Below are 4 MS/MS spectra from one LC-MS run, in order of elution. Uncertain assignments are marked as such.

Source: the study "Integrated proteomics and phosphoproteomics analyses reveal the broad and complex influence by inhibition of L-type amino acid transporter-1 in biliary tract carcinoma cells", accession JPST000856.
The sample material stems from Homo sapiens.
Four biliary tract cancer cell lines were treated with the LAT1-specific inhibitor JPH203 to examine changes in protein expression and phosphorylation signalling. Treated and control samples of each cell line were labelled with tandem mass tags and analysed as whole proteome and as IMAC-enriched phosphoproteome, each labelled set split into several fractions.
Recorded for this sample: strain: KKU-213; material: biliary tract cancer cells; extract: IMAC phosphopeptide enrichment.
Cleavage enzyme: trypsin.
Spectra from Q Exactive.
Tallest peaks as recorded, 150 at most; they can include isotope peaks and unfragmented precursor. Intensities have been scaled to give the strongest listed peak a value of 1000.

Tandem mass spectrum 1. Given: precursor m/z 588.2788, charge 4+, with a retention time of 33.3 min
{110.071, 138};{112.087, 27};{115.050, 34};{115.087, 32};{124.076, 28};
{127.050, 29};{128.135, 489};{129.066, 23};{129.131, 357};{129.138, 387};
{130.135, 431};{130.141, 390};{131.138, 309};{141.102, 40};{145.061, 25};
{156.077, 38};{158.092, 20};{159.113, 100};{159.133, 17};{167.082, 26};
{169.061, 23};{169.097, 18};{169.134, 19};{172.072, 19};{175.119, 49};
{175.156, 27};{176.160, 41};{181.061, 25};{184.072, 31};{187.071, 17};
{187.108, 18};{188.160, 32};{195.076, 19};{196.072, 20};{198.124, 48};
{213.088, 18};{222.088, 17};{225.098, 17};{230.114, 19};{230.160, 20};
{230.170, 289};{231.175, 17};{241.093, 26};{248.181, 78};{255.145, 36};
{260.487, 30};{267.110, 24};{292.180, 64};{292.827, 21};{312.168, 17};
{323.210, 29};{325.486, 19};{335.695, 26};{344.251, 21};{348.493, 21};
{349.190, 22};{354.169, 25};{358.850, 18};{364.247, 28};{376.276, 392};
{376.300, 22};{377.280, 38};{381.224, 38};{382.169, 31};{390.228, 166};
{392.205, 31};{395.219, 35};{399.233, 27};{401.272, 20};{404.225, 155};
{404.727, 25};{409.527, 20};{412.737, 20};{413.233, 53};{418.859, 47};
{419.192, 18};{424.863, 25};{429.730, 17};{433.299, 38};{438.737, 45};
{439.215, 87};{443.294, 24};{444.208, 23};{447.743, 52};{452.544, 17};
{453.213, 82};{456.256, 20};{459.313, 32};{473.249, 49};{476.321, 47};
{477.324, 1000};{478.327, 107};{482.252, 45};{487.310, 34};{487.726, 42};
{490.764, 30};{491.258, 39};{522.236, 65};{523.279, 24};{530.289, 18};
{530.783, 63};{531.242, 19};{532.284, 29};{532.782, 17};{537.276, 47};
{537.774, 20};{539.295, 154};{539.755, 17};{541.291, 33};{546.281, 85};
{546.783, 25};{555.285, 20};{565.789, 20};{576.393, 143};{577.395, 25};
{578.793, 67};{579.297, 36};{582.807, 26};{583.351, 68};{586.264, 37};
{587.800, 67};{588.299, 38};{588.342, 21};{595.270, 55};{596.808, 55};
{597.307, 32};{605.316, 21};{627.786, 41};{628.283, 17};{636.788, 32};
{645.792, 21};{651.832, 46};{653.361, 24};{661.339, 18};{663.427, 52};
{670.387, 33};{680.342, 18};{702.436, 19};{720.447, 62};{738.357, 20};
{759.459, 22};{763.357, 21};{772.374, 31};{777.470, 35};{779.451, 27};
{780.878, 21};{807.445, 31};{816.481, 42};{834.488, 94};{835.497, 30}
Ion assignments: 376.276: y1 | 477.324: y2 | 576.393: y3 | 663.427: y4 | 720.447: y5 | 777.470: y6 | 834.488: y7 | 443.294: b2 | 453.213: b6(2+) | 459.313: y2-18 | 230.160: y2-18(2+) | 323.210: y4-18(2+) | 702.436: y5-18 | 759.459: y6-18 | 816.481: y7-18 | 583.351: b4-98 | 292.180: b4-98(2+) | 670.387: b5-98 | 335.695: b5-98(2+) | 807.445: b6-98 | 404.225: b6-98(2+) | 444.208: b6-18(2+) | 447.743: b7-98(2+) | 487.726: b7-18(2+) | 491.258: b8-98(2+) | 531.242: b8-18(2+) | 555.285: b9-98(2+) | 595.270: b9-18(2+) | 645.792: b10-98(2+) | 115.050: internal GG | 127.050: internal GS-18 | 145.061: internal GS | 159.113: internal SV-28 | 169.097: internal SV-18 | 172.072: internal GGG | 187.108: internal SV | 225.098: internal SH | 110.071: imm(H) | 112.087: imm(R-17) | 230.170: tag ion | 128.135: tag reporter | 129.131: tag reporter | 129.138: tag reporter | 130.135: tag reporter | 130.141: tag reporter | 131.138: tag reporter | 231.175: tag ion isotope | 377.280: y1 isotope | 404.727: b6-98(2+) isotope | 478.327: y2 isotope | 577.395: y3 isotope | 835.497: y7 isotope
Proposed peptides:
  [+229.1629]-GRAS[+79.9663]SHSSQT[+79.9663]QGGGSVTK[+229.1629] - 50%
  [+229.1629]-GRAS[+79.9663]SHSS[+79.9663]QTQGGGSVTK[+229.1629] - 20%
  [+229.1629]-GRAS[+79.9663]SHS[+79.9663]SQTQGGGSVTK[+229.1629] - 20%
The doubt is over which residue is modified.

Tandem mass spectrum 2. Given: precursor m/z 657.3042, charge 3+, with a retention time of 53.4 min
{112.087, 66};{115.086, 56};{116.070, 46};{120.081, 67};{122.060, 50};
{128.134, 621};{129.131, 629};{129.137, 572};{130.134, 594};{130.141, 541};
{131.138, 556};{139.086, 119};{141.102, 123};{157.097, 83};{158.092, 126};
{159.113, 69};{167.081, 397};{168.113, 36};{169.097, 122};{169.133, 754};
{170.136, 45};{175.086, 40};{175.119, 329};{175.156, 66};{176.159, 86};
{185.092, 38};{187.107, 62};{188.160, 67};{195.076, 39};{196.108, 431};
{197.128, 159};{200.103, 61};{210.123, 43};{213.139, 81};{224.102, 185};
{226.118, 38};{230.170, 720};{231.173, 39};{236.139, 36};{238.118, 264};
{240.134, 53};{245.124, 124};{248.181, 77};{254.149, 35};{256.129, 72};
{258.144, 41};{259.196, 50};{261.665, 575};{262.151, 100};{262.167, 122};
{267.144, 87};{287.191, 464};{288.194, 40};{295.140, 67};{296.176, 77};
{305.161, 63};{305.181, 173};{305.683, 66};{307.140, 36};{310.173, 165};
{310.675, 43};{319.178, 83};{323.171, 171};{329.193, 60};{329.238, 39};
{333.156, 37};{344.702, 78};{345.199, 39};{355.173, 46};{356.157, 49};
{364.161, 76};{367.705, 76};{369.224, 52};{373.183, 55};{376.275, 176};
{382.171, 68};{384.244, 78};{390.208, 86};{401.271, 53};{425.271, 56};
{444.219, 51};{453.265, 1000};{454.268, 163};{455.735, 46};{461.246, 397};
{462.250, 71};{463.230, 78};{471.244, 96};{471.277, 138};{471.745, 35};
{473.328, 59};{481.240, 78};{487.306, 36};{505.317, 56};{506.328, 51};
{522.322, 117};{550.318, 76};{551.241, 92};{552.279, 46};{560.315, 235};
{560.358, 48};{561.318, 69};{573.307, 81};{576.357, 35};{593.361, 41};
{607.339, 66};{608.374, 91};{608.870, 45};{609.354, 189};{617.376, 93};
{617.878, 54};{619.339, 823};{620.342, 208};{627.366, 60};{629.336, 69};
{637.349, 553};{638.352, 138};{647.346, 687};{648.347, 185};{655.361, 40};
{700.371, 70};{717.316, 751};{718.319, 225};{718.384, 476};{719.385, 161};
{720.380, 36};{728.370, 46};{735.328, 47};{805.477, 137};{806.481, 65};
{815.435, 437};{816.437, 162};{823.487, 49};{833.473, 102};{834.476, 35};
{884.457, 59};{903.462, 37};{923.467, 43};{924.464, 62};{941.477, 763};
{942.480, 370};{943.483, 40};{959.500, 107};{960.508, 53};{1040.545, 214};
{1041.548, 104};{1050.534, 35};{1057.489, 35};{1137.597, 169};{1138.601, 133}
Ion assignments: 175.119: y1 | 262.151: y2 | 390.208: y3 | 461.246: y4 | 560.315: y5 | 647.346: y6 | 718.384: y7 | 815.435: y8 | 287.191: b1 | 384.244: b2 | 551.241: b3 | 735.328: b5 | 158.092: y1-17 | 245.124: y2-17 | 373.183: y3-17 | 444.219: y4-17 | 629.336: y6-18 | 700.371: y7-18 | 884.457: y9-98 | 941.477: y10-98 | 471.244: y10-98(2+) | 1040.545: y11-98 | 1137.597: y12-98 | 453.265: b3-98 | 550.318: b4-98 | 637.349: b5-98 | 717.316: b5-18 | 833.473: b7-98 | 1057.489: b9-98 | 259.196: a1 | 141.102: internal PA-28 | 157.097: internal VG | 159.113: internal SV-28 | 167.081: internal PS-18 | 169.097: internal PA | 169.133: internal PV-28 | 185.092: internal PS | 187.107: internal SV | 197.128: internal PV | 200.103: internal AQ | 238.118: internal PAS-18 | 240.134: internal ASV-18 | 254.149: internal PVG | 256.129: internal PAS | 258.144: internal ASV | 112.087: imm(R-17) | 230.170: tag ion | 128.134: tag reporter | 129.131: tag reporter | 129.137: tag reporter | 130.134: tag reporter | 130.141: tag reporter | 131.138: tag reporter | 170.136: internal PV-28 isotope | 231.173: tag ion isotope | 288.194: b1 isotope | 454.268: b3-98 isotope | 462.250: y4 isotope | 471.745: y10-98(2+) isotope | 561.318: y5 isotope | 638.352: b5-98 isotope | 648.347: y6 isotope | 718.319: b5-18 isotope | 719.385: y7 isotope | 816.437: y8 isotope | 834.476: b7-98 isotope | 942.480: y10-98 isotope | 943.483: y10-98 2nd isotope | 1041.548: y11-98 isotope | 1138.601: y12-98 isotope
Proposed peptides:
  [+229.1629]-GPS[+79.9663]PSPVGS[+79.9663]PASVAQSR - 80%
  [+229.1629]-GPSPS[+79.9663]PVGS[+79.9663]PASVAQSR - 20%
The doubt is over which residue is modified.

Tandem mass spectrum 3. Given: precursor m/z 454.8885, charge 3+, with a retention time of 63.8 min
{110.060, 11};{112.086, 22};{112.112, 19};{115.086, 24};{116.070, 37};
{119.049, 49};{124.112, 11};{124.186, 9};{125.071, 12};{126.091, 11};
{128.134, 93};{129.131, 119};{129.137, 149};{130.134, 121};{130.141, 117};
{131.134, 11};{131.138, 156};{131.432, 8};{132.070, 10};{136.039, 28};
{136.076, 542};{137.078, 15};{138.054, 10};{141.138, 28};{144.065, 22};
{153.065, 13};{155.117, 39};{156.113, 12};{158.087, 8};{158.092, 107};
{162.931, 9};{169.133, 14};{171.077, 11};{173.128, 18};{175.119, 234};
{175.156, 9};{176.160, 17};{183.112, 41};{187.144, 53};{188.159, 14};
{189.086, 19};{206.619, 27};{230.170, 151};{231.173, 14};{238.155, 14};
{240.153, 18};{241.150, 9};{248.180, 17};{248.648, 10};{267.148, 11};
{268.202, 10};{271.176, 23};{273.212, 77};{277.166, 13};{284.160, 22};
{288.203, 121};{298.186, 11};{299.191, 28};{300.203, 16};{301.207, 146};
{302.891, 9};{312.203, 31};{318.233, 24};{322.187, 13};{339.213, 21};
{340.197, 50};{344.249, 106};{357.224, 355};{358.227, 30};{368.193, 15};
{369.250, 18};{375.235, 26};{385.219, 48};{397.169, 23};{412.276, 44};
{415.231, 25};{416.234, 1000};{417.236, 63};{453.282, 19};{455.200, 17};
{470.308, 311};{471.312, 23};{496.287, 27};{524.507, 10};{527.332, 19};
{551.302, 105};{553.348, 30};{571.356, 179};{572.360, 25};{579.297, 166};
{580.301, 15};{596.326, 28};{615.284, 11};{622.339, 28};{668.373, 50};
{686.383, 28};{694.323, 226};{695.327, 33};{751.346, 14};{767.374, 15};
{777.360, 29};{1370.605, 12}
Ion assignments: 175.119: y1 | 288.203: y2 | 301.207: b1 | 416.234: b2 | 579.297: b3 | 694.323: b4 | 158.092: y1-17 | 271.176: y2-17 | 357.224: y3-98 | 470.308: y4-98 | 571.356: y5-98 | 686.383: y6-98 | 777.360: b5-18 | 273.212: a1 | 551.302: a3 | 112.086: imm(R-17) | 136.076: imm(Y) | 230.170: tag ion | 128.134: tag reporter | 129.131: tag reporter | 129.137: tag reporter | 130.134: tag reporter | 130.141: tag reporter | 131.134: tag reporter | 131.138: tag reporter | 137.078: imm(Y) isotope | 231.173: tag ion isotope | 358.227: y3-98 isotope | 417.236: b2 isotope | 471.312: y4-98 isotope | 572.360: y5-98 isotope | 580.301: b3 isotope | 695.327: b4 isotope
Proposed peptides:
  [+229.1629]-ADYDTLS[+79.9663]LR - 95%

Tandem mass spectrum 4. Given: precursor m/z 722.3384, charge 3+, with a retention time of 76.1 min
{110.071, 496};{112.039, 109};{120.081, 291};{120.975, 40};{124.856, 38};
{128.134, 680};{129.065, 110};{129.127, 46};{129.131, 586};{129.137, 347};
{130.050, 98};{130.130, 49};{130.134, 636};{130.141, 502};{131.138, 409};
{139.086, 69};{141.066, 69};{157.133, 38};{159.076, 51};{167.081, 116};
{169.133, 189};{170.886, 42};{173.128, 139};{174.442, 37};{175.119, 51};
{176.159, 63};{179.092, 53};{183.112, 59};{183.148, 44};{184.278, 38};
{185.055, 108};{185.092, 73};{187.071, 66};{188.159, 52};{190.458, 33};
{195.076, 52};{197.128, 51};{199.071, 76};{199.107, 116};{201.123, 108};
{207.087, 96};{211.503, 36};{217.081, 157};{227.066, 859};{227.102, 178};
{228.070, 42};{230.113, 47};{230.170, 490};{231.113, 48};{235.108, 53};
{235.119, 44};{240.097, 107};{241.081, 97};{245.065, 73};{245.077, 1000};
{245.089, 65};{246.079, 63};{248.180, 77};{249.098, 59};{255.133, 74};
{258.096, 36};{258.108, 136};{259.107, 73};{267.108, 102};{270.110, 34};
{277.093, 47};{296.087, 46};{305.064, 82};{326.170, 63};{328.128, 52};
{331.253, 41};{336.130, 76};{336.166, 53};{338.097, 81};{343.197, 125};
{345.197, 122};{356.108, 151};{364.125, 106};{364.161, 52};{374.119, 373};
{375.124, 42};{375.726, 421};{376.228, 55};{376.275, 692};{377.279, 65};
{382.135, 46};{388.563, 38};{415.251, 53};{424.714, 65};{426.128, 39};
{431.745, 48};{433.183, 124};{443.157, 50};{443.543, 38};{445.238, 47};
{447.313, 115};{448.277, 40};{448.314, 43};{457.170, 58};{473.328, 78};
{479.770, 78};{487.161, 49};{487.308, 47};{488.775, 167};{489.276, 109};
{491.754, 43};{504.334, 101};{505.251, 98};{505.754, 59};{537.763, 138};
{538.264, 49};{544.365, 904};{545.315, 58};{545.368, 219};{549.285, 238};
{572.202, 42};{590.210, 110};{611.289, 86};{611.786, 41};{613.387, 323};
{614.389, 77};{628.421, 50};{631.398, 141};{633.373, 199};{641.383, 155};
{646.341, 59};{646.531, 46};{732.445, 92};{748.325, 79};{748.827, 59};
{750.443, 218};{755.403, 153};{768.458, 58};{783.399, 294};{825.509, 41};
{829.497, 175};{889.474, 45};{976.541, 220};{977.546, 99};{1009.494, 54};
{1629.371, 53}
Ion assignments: 376.275: y1 | 447.313: y2 | 544.365: y3 | 424.714: y5(2+) | 537.763: y7(2+) | 245.077: b2 | 374.119: b3 | 613.387: y4-98 | 750.443: y5-98 | 375.726: y5-98(2+) | 976.541: y7-98 | 488.775: y7-98(2+) | 545.315: y8-98(2+) | 227.066: b2-18 | 356.108: b3-18 | 590.210: b5-18 | 217.081: a2 | 159.076: internal AD-28 | 173.128: internal SL-28 | 183.112: internal SL-18 | 187.071: internal AD | 199.107: internal PE-28 | 201.123: internal SL | 227.102: internal PE | 235.108: internal FS | 249.098: internal EH-18 | 258.108: internal ADA | 267.108: internal EH | 305.064: internal HS[+79.9663] | 364.161: internal PEH | 110.071: imm(H) | 120.081: imm(F) | 230.170: tag ion | 128.134: tag reporter | 129.127: tag reporter | 129.131: tag reporter | 129.137: tag reporter | 130.130: tag reporter | 130.134: tag reporter | 130.141: tag reporter | 131.138: tag reporter | 228.070: b2-18 isotope | 246.079: b2 isotope | 375.124: b3 isotope | 376.228: y5-98(2+) isotope | 377.279: y1 isotope | 448.314: y2 isotope | 489.276: y7-98(2+) isotope | 538.264: y7(2+) isotope | 545.368: y3 isotope | 614.389: y4-98 isotope | 977.546: y7-98 isotope
Proposed peptides:
  [+42.0106]-SDEFSLADALPEHS[+79.9663]PAK[+229.1629] - 99%
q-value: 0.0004